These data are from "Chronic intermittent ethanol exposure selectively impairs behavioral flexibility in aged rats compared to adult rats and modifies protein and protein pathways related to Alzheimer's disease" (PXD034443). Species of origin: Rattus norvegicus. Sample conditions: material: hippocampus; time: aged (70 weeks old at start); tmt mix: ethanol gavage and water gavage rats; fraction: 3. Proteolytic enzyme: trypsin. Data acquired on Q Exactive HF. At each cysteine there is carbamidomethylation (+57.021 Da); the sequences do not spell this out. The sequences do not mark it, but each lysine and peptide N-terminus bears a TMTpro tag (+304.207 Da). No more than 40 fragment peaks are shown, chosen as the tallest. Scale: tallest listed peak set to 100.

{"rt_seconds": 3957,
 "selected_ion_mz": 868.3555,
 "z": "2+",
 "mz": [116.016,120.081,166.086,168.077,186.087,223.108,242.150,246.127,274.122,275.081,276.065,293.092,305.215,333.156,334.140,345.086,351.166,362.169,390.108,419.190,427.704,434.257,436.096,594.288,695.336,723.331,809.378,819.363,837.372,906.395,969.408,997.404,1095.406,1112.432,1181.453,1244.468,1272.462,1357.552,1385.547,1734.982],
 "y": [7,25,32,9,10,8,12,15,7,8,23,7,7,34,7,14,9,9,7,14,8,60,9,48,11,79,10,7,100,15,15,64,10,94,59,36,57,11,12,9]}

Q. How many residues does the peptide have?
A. 11 residues long.

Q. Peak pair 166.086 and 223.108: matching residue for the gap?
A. The spacing comes out at 57.022. That corresponds to glycine (G), residue mass 57.021.

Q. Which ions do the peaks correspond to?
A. y1 = 166.09; y2 = 223.11; y3 = 351.17; b1 = 434.26; b2 = 594.29; b3 = 723.33; b4 = 837.37; b5 = 997.40; b6 = 1112.43; b7 = 1272.46; b8 = 1385.55; y3-H2O = 333.16; y3-NH3 = 334.14; b4-H2O = 819.36; b6-NH3 = 1095.41; a3 = 695.34; a4 = 809.38; a5 = 969.41; a7 = 1244.47; a8 = 1357.55; internal QG = 186.09; internal LQ = 242.15; internal CL-CO = 246.13; internal CL = 274.12; internal NC = 275.08; internal CD = 276.07; internal NCD = 390.11; internal CDC = 436.10; imm(F) = 120.08; tag ion = 305.22

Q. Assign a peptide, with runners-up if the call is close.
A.
1. ECENCDCLQGF | 0.99

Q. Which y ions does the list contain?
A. y1, y2 and y3.

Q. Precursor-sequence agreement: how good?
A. Referenced to the computed m/z of 868.3559, the error is -0.5 ppm.

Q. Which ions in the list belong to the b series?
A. b1, b2, b3, b4, b5, b6, b7 and b8.

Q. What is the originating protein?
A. Tubulin beta-3 chain (Tubb3, Q4QRB4), residues 123 to 133.